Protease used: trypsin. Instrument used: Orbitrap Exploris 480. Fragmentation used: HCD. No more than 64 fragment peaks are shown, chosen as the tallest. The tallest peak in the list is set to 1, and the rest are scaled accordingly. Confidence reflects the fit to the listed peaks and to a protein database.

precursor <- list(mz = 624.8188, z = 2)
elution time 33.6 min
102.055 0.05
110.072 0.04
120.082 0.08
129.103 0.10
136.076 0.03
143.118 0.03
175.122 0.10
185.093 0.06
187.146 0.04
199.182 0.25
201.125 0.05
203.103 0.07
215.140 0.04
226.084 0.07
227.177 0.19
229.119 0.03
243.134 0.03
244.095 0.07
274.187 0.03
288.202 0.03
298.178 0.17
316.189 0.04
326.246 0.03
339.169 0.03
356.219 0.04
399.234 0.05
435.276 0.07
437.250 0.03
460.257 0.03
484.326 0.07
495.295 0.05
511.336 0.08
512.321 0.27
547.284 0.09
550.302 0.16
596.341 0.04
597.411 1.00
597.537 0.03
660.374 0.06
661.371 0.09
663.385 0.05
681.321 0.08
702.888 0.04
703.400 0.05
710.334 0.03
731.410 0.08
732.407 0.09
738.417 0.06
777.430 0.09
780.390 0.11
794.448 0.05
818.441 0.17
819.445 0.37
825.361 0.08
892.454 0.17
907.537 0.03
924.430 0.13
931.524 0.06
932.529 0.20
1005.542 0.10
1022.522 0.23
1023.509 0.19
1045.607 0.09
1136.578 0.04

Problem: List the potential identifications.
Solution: ENLDNIDFLR [99%]

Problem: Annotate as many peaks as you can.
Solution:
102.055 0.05 a1
110.072 0.04 none
120.082 0.08 imm. F
129.103 0.10 none
136.076 0.03 none
143.118 0.03 none
175.122 0.10 y1
185.093 0.06 none
187.146 0.04 none
199.182 0.25 none
201.125 0.05 none
203.103 0.07 none
215.140 0.04 none
226.084 0.07 b2-H2O
227.177 0.19 none
229.119 0.03 none
243.134 0.03 none
244.095 0.07 b2
274.187 0.03 none
288.202 0.03 y2
298.178 0.17 none
316.189 0.04 none
326.246 0.03 none
339.169 0.03 b3-H2O
356.219 0.04 none
399.234 0.05 none
435.276 0.07 y3
437.250 0.03 none
460.257 0.03 none
484.326 0.07 none
495.295 0.05 none
511.336 0.08 none
512.321 0.27 none
547.284 0.09 none
550.302 0.16 y4
596.341 0.04 none
597.411 1.00 none
597.537 0.03 none
660.374 0.06 none
661.371 0.09 none
663.385 0.05 y5
681.321 0.08 b6-H2O
702.888 0.04 none
703.400 0.05 none
710.334 0.03 none
731.410 0.08 none
732.407 0.09 none
738.417 0.06 none
777.430 0.09 y6
780.390 0.11 none
794.448 0.05 none
818.441 0.17 none
819.445 0.37 none
825.361 0.08 none
892.454 0.17 y7
907.537 0.03 none
924.430 0.13 none
931.524 0.06 none
932.529 0.20 none
1005.542 0.10 y8
1022.522 0.23 none
1023.509 0.19 none
1045.607 0.09 none
1136.578 0.04 none

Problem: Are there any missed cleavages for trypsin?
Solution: Missed sites: 0.

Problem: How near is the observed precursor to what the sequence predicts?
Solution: The error is +6.7 ppm, given a calculated m/z of 624.8146.